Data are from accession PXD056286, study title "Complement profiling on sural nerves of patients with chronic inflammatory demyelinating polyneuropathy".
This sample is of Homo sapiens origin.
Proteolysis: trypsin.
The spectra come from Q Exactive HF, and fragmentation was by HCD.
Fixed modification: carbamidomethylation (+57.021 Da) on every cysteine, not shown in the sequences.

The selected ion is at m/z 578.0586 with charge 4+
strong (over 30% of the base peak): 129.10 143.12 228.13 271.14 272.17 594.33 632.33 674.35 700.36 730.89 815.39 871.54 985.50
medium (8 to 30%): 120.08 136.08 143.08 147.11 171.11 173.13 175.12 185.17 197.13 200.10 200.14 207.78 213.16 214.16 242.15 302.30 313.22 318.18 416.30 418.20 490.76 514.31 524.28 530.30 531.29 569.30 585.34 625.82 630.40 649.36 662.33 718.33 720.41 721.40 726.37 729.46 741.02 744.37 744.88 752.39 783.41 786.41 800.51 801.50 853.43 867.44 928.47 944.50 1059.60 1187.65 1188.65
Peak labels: y5+ (632.33), y4+ (531.29), y3+ (418.20), y1+ (175.12), a2+ (173.13), b11++ (625.82)
Best candidate: ISDAENKHILELSNLTIQDR (fairly high)
Mods: none
Chemical formula: C98H165N29O35
Monoisotopic mass: 2308.2023 Da
Mass error: +1.3 ppm
Matched intensity: 10%
Residues whose order the peaks leave open: I1-E11, L12-L15, Q18-D19